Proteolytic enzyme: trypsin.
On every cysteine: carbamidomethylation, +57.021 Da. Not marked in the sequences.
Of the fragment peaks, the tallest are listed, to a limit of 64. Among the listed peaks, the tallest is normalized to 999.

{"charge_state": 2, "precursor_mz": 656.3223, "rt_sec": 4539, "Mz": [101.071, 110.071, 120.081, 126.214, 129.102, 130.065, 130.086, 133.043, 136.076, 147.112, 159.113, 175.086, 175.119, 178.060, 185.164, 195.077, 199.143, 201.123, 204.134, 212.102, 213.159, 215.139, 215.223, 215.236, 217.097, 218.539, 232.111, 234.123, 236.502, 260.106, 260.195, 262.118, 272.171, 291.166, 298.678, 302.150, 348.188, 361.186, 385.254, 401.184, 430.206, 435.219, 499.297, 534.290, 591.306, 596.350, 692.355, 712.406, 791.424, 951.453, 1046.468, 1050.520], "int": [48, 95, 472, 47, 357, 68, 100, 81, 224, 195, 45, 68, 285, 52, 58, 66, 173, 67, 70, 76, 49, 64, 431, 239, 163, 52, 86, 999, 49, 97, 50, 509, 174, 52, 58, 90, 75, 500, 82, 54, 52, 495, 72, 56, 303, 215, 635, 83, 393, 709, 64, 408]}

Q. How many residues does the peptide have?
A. Its length is 13 residues.

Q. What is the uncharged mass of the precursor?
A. It comes to 1310.630 Da, via (m/z − 1.00728) × 2.

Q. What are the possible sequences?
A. NFVCVTGVSGSGK
Reliability: high

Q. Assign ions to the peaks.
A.
Imm-F 120.081
y1-18 129.102
y1-17 130.086
Imm-C(cam) 133.043
y1 147.112
int. VT 201.123
y2 204.134
int. VC-28 232.111
a2 234.123
int. VC 260.106
b2 262.118
y3 291.166
y4 348.188
b3 361.186
y5 435.219
y6 534.290
y7 591.306
y8 692.355
y9 791.424
y10 951.453
y11 1050.520